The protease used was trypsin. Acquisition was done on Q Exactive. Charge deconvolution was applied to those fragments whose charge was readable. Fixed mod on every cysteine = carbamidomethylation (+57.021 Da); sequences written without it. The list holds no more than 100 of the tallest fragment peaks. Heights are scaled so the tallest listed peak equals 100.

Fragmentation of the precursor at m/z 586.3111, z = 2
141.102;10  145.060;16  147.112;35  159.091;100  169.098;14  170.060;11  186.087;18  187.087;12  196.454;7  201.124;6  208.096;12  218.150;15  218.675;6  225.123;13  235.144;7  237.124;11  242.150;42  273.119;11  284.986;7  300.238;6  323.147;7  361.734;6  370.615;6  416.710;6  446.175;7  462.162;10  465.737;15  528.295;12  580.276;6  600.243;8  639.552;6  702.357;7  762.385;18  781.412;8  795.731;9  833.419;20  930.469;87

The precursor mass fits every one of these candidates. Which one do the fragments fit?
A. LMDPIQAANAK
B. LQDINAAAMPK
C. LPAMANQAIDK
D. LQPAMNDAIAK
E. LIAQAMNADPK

The answer is D, LQPAMNDAIAK. b and y ions matched to peaks: 2 for A, 5 for B, 1 for C, 7 for D and 1 for E.

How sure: 99%
Ion assignments: 930.469 is y9 | 242.150 is b2 | 147.112 is y1 | 833.419 is y8 | 762.385 is y7 | 218.150 is y2 | 465.737 is y9(2+) | 169.098 is int PA | 225.123 is b2-NH3 | 141.102 is int PA-CO | 600.243 is int PAMNDA | 201.124 is y2-NH3